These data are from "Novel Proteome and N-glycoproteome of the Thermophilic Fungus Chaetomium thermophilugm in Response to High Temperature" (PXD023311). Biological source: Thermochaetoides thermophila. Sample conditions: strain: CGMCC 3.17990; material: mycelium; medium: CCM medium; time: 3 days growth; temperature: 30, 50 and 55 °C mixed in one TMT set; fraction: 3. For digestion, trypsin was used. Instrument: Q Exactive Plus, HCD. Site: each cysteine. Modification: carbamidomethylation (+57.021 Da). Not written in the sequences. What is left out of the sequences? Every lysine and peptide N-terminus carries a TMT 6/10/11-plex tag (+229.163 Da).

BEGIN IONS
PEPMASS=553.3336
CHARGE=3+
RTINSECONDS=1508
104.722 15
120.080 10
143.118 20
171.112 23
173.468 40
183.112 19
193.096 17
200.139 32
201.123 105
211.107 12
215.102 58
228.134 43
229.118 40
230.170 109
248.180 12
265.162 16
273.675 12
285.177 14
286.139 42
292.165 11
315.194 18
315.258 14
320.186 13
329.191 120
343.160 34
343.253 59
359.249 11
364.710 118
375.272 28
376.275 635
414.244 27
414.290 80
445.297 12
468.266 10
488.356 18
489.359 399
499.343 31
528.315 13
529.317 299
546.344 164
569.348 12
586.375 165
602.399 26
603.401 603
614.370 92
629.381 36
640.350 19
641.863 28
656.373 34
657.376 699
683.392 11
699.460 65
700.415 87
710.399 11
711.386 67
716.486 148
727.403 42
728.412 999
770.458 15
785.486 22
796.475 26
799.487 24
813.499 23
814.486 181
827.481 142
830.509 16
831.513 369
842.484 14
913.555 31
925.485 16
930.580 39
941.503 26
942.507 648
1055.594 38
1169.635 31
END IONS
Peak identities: 143.12 -> internal-AV-CO, 171.11 -> internal-AV, 200.14 -> internal-LN-CO, 201.12 -> internal-DL-CO, 215.10 -> internal-VD, 228.13 -> internal-LN, 229.12 -> internal-DL, 230.17 -> tag ion, 286.14 -> internal-AVD, 315.26 -> a1, 343.16 -> internal-DLN, 343.25 -> b1, 359.25 -> y1-NH3, 376.28 -> y1, 414.29 -> b2, 489.36 -> y2, 529.32 -> b3, 586.38 -> y3-NH3, 603.40 -> y3, 629.38 -> a4, 640.35 -> b4-NH3, 657.38 -> b4, 699.46 -> y4-NH3, 700.42 -> a5, 710.40 -> b5-H2O, 711.39 -> b5-NH3, 716.49 -> y4, 728.41 -> b5, 799.49 -> a6, 813.50 -> y5-H2O, 814.49 -> y5-NH3, 827.48 -> b6, 831.51 -> y5, 913.56 -> y6-NH3, 925.49 -> b7-NH3, 930.58 -> y6, 942.51 -> b7, 1055.59 -> b8, 1169.64 -> b9
Suggested sequence: LADQAVDLNLK - 0.99
Modified residues: only the fixed ones
Calculated monoisotopic mass: 1656.9816 Da
Mass error: -1.6 ppm
Intensity explained: 85%
Bonds covered: 10 of 10
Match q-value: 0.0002
Measured neutral mass: 1656.979 Da
Order not fixed by the main ion series: none